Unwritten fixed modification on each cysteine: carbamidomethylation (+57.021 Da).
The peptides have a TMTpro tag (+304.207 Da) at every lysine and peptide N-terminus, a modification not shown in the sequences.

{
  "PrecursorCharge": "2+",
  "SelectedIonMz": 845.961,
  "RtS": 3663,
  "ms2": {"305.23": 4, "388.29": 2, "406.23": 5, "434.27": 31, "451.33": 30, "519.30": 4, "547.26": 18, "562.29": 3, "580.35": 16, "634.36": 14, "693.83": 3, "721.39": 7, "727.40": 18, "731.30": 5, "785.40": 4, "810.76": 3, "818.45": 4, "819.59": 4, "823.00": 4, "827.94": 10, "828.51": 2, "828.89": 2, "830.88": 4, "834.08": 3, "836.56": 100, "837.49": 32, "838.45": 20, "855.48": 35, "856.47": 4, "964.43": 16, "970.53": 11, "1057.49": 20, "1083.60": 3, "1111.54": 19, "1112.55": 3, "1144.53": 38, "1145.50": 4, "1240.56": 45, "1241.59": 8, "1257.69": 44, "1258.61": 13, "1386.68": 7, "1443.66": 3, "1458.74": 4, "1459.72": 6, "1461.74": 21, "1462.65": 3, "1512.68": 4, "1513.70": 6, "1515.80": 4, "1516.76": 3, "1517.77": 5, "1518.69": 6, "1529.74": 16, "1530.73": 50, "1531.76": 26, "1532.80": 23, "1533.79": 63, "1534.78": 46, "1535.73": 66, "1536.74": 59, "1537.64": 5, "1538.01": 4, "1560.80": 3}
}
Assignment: ELSSDQFEK
Confidence: firm, 99%
Elemental formula: C62[13C]14H121N13[15N]4O25; Calculated monoisotopic mass: 1689.9071 Da; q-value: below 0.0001; Residues the ladder does not order: none
Marked peaks: 406.23 (a1), 434.27 (b1), 451.33 (y1), 519.30 (a2), 547.26 (b2), 562.29 (y2-18), 580.35 (y2), 634.36 (b3), 721.39 (b4), 727.40 (y3), 818.45 (b5-18), 855.48 (y4), 856.47 (y4 13C), 964.43 (b6), 970.53 (y5), 1057.49 (y6), 1083.60 (a7), 1111.54 (b7), 1112.55 (b7 13C), 1144.53 (y7), 1145.50 (y7 13C), 1240.56 (b8), 1241.59 (b8 13C), 1257.69 (y8), 1258.61 (y8 13C)

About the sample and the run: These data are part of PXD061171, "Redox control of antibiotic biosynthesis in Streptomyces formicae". The analysed material came from Streptomyces formicae. Proteolysis: trypsin. Setup: Orbitrap Eclipse, CID. The fragment scans are low resolution (about ±0.5 m/z).